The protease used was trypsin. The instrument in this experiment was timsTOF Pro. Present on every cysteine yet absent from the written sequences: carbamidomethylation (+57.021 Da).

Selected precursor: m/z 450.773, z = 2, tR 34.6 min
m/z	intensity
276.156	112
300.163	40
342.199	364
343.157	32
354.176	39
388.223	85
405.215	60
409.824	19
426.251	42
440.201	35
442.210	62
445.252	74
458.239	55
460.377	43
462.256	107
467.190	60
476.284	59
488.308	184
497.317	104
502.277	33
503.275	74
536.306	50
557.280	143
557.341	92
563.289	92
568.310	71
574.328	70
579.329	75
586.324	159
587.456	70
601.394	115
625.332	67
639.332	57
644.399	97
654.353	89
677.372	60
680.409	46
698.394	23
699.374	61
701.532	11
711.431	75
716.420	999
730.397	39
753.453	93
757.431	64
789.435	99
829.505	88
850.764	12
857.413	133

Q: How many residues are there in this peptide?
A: The peptide has 8 residues.

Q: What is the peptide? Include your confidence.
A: AIDLLVEK, 99%

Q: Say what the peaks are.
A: 716.420 y6; 488.308 y4; 601.394 y5; 276.156 y2; 829.505 y7

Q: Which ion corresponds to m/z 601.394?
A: You are looking at y5 at m/z 601.394, which corresponds to the last 5 residues (LLVEK), charge 1+.

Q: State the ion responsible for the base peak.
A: For m/z 716.420, the assignment is y6: the last 6 residues (DLLVEK), charge 1+.